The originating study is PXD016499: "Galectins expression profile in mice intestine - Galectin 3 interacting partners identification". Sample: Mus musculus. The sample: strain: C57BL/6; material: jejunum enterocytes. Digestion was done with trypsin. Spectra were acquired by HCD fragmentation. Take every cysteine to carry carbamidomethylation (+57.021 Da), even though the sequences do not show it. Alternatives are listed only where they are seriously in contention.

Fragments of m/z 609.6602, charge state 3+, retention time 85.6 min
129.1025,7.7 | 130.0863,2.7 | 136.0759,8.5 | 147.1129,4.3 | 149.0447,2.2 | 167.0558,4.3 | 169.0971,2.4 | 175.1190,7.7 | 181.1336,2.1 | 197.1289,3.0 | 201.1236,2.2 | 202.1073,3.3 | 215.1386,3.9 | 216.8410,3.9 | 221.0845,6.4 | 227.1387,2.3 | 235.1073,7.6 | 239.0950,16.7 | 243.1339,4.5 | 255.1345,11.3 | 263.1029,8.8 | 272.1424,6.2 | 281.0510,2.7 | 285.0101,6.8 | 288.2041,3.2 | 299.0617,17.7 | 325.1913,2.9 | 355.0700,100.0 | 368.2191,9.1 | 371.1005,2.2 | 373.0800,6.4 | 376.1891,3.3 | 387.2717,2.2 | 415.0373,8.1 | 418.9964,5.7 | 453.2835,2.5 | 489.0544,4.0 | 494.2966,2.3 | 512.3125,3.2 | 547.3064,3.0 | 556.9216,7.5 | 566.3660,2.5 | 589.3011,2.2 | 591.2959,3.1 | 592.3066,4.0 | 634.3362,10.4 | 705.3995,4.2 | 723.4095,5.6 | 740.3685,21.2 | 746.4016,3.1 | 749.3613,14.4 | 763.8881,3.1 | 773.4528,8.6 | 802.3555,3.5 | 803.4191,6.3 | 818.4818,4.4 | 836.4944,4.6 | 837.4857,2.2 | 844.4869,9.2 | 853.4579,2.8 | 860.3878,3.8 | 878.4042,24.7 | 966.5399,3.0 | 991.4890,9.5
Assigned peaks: 175.1190 y1 +R, 288.2041 y2 +L, 387.2717 y3 +V, 547.3064 y4 +C, 634.3362 y5 +S, 749.3613 y6 +D, 878.4042 y7 +E, 991.4890 y8 +I, 512.3125 b4, 723.4095 b7 +PGG, 836.4944 b8 +I, 860.3878 y7-H2O, 494.2966 b4-H2O, 705.3995 b7-H2O, 818.4818 b8-H2O, 243.1339 a2
Peptide: [Acetyl]-VEKIPGGIIEDSCVLR
Confidence: fairly high
Alternative assignments: -
Chemical formula: C79H135N21O26S
Share of listed intensity explained: 23%
Bond coverage: 10 of 15
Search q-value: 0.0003
From protein: T-complex protein 1 subunit gamma (Cct3, P80318)
Protein positions: 201-216
Stretches of unproven order: V1-I4, P5-G7